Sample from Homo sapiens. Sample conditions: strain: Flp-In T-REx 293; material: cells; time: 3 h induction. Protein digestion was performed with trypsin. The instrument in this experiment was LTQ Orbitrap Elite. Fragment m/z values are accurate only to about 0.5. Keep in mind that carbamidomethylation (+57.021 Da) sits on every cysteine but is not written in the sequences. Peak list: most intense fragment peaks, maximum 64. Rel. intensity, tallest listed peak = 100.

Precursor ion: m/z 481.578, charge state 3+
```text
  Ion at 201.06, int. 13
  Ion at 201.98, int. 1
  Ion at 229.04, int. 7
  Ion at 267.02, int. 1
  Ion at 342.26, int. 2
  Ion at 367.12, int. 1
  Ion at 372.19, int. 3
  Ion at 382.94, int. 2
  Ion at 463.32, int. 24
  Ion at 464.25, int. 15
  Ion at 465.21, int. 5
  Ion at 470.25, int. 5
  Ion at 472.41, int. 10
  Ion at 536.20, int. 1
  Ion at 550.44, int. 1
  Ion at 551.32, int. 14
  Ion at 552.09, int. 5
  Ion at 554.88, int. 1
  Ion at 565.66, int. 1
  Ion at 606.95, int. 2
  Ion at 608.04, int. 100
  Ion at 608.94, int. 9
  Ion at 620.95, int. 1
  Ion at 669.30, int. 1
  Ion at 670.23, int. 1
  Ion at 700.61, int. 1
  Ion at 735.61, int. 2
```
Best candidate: DIINMLFYHDR[+6.0201]
ID confidence: weak
Identified fragments: {"a2": 201.06, "b2": 229.04, "y5(2+)": 372.19, "y8(2+)": 551.32, "y9(2+)": 608.04}